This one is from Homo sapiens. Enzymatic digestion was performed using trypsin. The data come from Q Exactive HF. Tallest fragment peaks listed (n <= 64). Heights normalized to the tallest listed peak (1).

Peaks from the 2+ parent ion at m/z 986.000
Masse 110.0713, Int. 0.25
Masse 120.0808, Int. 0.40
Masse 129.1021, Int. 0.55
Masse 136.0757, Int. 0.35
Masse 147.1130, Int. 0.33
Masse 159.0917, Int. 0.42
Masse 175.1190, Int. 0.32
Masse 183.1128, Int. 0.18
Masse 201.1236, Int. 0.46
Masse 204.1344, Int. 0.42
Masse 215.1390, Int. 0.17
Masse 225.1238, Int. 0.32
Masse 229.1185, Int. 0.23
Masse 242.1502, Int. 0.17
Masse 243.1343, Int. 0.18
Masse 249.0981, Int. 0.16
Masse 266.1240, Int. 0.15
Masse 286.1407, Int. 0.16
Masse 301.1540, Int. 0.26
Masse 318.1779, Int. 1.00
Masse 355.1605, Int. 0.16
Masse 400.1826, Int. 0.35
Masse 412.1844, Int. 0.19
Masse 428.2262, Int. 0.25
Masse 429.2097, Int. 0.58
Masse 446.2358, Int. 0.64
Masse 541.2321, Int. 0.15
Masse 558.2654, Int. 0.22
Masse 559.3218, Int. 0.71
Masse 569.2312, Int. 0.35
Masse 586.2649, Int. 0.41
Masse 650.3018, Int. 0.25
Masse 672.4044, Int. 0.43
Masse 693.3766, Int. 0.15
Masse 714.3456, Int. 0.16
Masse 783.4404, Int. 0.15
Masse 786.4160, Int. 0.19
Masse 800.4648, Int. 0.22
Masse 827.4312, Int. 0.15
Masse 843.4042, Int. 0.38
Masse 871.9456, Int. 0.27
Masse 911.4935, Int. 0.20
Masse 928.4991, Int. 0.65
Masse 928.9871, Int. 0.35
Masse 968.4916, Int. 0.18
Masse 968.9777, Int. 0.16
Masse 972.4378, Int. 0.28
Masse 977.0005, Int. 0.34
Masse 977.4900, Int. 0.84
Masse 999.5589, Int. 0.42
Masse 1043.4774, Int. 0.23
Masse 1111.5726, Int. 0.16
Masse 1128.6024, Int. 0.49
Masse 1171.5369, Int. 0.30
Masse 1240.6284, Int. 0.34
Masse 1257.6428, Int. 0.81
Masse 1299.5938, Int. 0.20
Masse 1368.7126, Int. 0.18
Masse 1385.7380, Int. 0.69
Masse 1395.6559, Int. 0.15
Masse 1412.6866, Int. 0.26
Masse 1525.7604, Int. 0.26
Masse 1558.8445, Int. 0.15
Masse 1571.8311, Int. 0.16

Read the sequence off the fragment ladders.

In neutral form, the 2+ precursor at m/z 986.000 has a mass of 1969.985 Da.

y ladder (C-terminus first), start = water + proton (19.018):
y1 147.1130: +128.0952 = K
y2 204.1344: +57.0214 = G
y3 318.1779: +114.0435 = N
y4 446.2358: +128.0579 = Q
y5 559.3218: +113.0860 = L/I
y6 672.4044: +113.0826 = L/I
y7 800.4648: +128.0604 = Q
y9 999.5589: +199.0941 = tentatively A + Q, order unknown
y10 1128.6024: +129.0435 = E
y11 1257.6428: +129.0404 = E
y12 1385.7380: +128.0952 = K
y13 1571.8311: +186.0931 = W
Last y ion to MH+: 399.16 = an unread stretch

Take a proton (1.007) as the start and read the b series from the N-terminus:
b2 229.1185: +228.1112 = tentatively D + L/I, or E + V, or M + P, order unknown
b3 286.1407: +57.0222 = G
b4 400.1826: +114.0419 = N
b5 586.2649: +186.0823 = W
b7 843.4042: +257.1393 = tentatively E + K, or R + T, order unknown
b8 972.4378: +129.0336 = E
b9 1043.4774: +71.0396 = A
b10 1171.5369: +128.0595 = Q
b11 1299.5938: +128.0569 = Q
b12 1412.6866: +113.0928 = L/I
b13 1525.7604: +113.0738 = L/I

Result: {228.1112}GNWKEEAQQLLQNGK, incomplete where a mass is shown. L stands for leucine or isoleucine, which have the same mass.

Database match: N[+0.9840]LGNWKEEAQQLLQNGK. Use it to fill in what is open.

N[+0.9840]L accounts for the 228.1112 gap (calc. 228.111).
Calculated mass 1969.986 Da; observed 1969.985 Da.

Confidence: high
Interpreted peaks: y3 = 318.1779, prec-NH3 2+ = 977.4900, y11 = 1257.6428, y5 = 559.3218, y12 = 1385.7380, y16 2+ = 928.4991, y4 = 446.2358, y4-NH3 = 429.2097, y1-H2O = 129.1021, y10 = 1128.6024, a2 = 201.1236, y6 = 672.4044, immonium W = 159.0917, y2 = 204.1344, y9 = 999.5589, b5 = 586.2649, b7 = 843.4042, b4 = 400.1826, b5-NH3 = 569.2312, y11-NH3 = 1240.6284, prec-H2O 2+ = 977.0005, y1 = 147.1130, b10 = 1171.5369, b8 = 972.4378, y15 2+ = 871.9456, b12 = 1412.6866, y3-NH3 = 301.1540, b13 = 1525.7604, y4-H2O = 428.2262, b11 2+ = 650.3018, b9 = 1043.4774, b2 = 229.1185, a5 = 558.2654, y7 = 800.4648, b11 = 1299.5938, y8-NH3 = 911.4935, y13 2+ = 786.4160, y12-NH3 = 1368.7126, internal-QL = 242.1502, y10-NH3 = 1111.5726, y13 = 1571.8311, b3 = 286.1407, b12-NH3 = 1395.6559, y12 2+ = 693.3766, y7-NH3 = 783.4404